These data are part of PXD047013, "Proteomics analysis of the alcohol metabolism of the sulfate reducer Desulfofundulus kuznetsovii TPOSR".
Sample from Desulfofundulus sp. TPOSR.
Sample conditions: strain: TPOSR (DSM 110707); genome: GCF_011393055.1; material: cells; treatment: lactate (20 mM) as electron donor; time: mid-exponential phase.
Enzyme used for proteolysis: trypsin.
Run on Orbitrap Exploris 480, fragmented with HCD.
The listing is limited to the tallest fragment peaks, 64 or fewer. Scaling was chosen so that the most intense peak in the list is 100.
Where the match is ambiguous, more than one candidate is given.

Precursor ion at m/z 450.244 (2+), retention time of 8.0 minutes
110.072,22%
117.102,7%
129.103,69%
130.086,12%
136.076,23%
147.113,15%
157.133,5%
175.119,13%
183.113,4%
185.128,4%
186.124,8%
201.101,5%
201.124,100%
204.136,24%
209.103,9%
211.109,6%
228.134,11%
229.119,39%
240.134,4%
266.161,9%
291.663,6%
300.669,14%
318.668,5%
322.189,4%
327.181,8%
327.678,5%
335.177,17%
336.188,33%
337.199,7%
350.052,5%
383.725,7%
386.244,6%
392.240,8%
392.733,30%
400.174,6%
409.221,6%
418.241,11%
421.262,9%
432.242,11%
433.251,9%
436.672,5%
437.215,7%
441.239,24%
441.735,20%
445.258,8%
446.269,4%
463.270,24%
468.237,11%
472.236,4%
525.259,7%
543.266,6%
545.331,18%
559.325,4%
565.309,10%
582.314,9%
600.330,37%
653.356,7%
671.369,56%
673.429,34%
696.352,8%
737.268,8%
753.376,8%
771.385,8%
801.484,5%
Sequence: DLAHKMGK (0.99)
Intensity explained: 70%; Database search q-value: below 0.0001; Precursor neutral mass: 898.473 Da; Residues whose order the peaks leave open: none
Fragment assignments: {"201.124": "a2+", "129.103": "y1-H2O+", "671.369": "y6+", "229.119": "b2+", "600.330": "y5+", "336.188": "y6++", "392.733": "y7++", "463.270": "y4+", "441.239": "p-H2O++", "204.136": "y2+", "110.072": "H immonium", "441.735": "p-NH3++", "335.177": "y3+", "147.113": "y1+", "300.669": "y5++", "130.086": "y1-NH3+", "468.237": "int(AHKM)", "565.309": "b5+", "266.161": "int(HK)", "209.103": "int(AH)", "186.124": "y2-H2O+", "753.376": "b7+", "445.258": "y4-H2O+", "696.352": "b6+", "437.215": "b4+", "337.199": "int(AHK)", "211.109": "b2-H2O+", "409.221": "a4+", "157.133": "int(LA-CO)", "327.678": "y6-NH3++", "185.128": "int(LA)", "322.189": "int(LAH)"}